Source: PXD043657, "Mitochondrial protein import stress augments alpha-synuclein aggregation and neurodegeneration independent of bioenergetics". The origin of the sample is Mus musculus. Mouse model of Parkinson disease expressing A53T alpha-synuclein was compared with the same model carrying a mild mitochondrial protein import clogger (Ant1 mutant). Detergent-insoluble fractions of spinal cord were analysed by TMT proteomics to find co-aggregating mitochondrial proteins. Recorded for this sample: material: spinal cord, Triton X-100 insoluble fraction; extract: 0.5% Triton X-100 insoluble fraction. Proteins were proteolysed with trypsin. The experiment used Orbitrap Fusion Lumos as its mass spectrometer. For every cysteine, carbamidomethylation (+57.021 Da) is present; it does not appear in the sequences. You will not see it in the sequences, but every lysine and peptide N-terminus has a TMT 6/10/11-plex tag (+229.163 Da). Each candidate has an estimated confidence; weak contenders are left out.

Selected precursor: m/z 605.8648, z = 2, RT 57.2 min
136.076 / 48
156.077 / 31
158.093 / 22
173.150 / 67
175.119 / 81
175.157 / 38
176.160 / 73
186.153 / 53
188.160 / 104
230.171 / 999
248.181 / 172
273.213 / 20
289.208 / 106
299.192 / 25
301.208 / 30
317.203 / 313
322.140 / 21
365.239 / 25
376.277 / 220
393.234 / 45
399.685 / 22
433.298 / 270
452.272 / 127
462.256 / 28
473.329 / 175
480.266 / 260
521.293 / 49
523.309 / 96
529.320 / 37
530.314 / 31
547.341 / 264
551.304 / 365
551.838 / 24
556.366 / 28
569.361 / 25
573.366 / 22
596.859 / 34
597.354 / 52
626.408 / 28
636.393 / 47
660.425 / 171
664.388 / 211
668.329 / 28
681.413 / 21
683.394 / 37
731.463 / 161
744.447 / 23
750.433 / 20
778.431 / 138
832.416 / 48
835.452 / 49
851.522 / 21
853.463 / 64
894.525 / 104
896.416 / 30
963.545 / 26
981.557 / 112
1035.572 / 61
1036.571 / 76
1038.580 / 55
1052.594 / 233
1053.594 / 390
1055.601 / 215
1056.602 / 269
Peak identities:
- 376.277: y1 +K
- 433.298: y2 +G
- 547.341: y3 +N
- 660.425: y4 +L
- 731.463: y5 +A
- 894.525: y6 +Y
- 317.203: b1 +S
- 480.266: b2 +Y
- 551.304: b3 +A
- 664.388: b4 +L
- 778.431: b5 +N
- 835.452: b6 +G
- 530.314: y3-NH3
- 462.256: b2-H2O
- 289.208: a1
- 452.272: a2
- 523.309: a3
- 636.393: a4
- 750.433: a5
- 596.859: precursor-H2O(2+)
- 597.354: precursor-NH3(2+)
- 136.076: immonium Y
- 230.171: cleaved tag
Ranking: {"SYALNGK": "99%"}
PTMs: only the fixed ones
Share of listed intensity explained: 58%
Bonds covered: 6 of 6
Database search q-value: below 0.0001
Source protein: Regulator of microtubule dynamics protein 3 (Rmdn3, Q3UJU9)
Location: 300-306
Neutral mass: 1209.715 Da
Residues the ladder does not order: none